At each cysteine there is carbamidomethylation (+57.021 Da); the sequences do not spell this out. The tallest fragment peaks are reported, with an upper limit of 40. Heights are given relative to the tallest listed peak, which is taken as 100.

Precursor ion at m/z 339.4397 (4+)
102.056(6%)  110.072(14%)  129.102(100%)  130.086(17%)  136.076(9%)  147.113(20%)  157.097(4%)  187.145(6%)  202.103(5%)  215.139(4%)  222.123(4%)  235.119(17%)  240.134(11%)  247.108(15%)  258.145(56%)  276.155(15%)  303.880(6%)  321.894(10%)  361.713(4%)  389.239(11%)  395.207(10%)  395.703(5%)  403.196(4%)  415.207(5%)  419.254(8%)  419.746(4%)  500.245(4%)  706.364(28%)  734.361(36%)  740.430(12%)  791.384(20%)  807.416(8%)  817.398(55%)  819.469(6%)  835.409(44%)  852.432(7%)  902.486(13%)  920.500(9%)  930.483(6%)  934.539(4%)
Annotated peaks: {"102.056": "a1+", "110.072": "imm. H", "129.102": "y1-H2O+", "130.086": "y1-NH3+", "136.076": "imm. Y", "147.113": "y1+", "187.145": "int. TI-CO", "202.103": "b3-H2O++", "215.139": "int. TI", "235.119": "int. PH", "258.145": "y2-H2O+", "276.155": "y2+", "361.713": "y6-H2O++", "389.239": "y3+", "403.196": "b3-H2O+", "500.245": "b4-H2O+", "734.361": "b6-H2O+", "740.430": "y6+", "819.469": "y7-H2O+", "835.409": "b7-H2O+", "934.539": "y8+"}
Peptide: EYKPPHTIIEK (firm)
Modifications: none | Formula: C63H99N15O18 | Theoretical neutral mass: 1353.7293 Da | Precursor mass error: +0.3 ppm | Share of listed intensity explained: 63% | Bonds covered: 5 of 10 | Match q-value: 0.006 | Organism: Sordaria macrospora | Measured neutral mass: 1353.730 Da | Residues whose order the peaks leave open: E1-K3, H6-I8

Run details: Organism: Sordaria macrospora. Experimental condition: material: mycelium; medium: biomalt maize medium (BMM), liquid; time: 3 days growth; extract: anti-TagRFP-T pulldown, in-gel tryptic digest. Proteins were subjected to digestion with trypsin. These spectra were measured on Q Exactive HF. Processing: isotope clusters collapsed and converted to charge 1; other peaks left as measured.